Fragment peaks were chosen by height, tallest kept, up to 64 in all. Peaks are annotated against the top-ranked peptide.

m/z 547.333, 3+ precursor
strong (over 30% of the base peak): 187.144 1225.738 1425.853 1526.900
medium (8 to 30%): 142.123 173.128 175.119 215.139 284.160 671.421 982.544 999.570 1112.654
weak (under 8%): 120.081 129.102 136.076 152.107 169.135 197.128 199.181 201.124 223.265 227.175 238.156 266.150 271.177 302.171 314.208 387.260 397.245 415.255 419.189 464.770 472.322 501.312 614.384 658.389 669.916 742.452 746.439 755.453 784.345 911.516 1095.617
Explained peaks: 1425.85 [y13], 1526.90 [y14], 1225.74 [y11], 187.14 [a2], 1112.65 [y10], 215.14 [b2], 175.12 [y1], 284.16 [b3-H2O], 173.13 [internal SI-CO], 999.57 [y9], 982.54 [y9-NH3], 669.92 [y12++], 197.13 [b2-H2O], 201.12 [internal SI], 302.17 [b3], 199.18 [internal IL-CO], 472.32 [y4], 314.21 [internal SIL], 397.25 [b4-H2O], 658.39 [y6], 415.26 [b4], 1095.62 [y10-NH3], 464.77 [y8++], 271.18 [y2-NH3], 387.26 [a4], 227.18 [internal IL]
Matches:
1. ITSILIANRGEIALR, probability 99%
Molecular formula: C72H130N22O21 | Organism: Nitrososphaera viennensis | Measured neutral mass: 1638.977 Da

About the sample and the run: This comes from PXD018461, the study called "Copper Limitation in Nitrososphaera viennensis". organism=Nitrososphaera viennensis EN76. Recorded for this sample: strain: EN76; material: cells; treatment: copper limitation (TETA chelator); time: 13 days; extract: TRIzol protein extract. Proteins were proteolysed with trypsin. Instrument = Q Exactive Plus. These are deconvoluted peaks, so an ion of higher charge, the precursor included, can appear at its 1+ m/z.